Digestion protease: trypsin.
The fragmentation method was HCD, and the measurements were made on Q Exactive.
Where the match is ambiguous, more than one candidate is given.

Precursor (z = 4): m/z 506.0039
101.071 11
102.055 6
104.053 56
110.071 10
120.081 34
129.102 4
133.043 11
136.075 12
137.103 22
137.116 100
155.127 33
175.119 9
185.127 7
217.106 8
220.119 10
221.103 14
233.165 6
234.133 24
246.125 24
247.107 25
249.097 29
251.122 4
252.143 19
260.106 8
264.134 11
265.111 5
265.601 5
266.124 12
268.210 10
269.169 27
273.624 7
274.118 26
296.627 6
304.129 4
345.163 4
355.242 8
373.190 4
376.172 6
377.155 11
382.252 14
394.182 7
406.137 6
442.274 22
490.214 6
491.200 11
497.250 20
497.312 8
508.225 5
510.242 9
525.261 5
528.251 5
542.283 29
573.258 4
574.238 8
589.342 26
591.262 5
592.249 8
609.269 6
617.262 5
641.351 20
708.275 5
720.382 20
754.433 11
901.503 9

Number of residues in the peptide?
Length: 16 residues.

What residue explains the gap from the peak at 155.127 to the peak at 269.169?
gap=114.042; residue=asparagine (N); residue mass=114.043

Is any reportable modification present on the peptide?
Yes, the peptide carries a heavy SILAC label on K9, carbamidomethylation on C13 and a heavy SILAC label on K16.

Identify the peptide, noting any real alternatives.
QHQNTMEDK[Label:13C(6)15N(2)]FIVC[Carbamidomethyl]LNK[Label:13C(6)15N(2)]
Estimated confidence: firm

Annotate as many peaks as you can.
101.07 -> a1, 102.06 -> imm. E, 104.05 -> imm. M, 110.07 -> imm. H, 120.08 -> imm. F, 133.04 -> imm. C(cam), 137.12 -> y1-H2O, 155.13 -> y1, 249.10 -> b2-NH3, 252.14 -> y2-NH3, 260.11 -> internal VC[Carbamidomethyl], 266.12 -> b2, 269.17 -> y2, 296.63 -> b5-NH3++, 373.19 -> internal IVC[Carbamidomethyl], 376.17 -> b3-H2O, 377.16 -> b3-NH3, 382.25 -> y3, 394.18 -> b3, 490.21 -> b4-H2O, 491.20 -> b4-NH3, 508.23 -> b4, 525.26 -> y4-NH3, 528.25 -> internal EDK[Label:13C(6)15N(2)]F, 542.28 -> y4, 591.26 -> b5-H2O, 592.25 -> b5-NH3, 609.27 -> b5, 641.35 -> y5, 754.43 -> y6, 901.50 -> y7

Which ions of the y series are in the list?
y1, y2, y3, y4, y5, y6 and y7.

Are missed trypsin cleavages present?
The peptide contains none.

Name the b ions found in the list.
b2, b3, b4 and b5.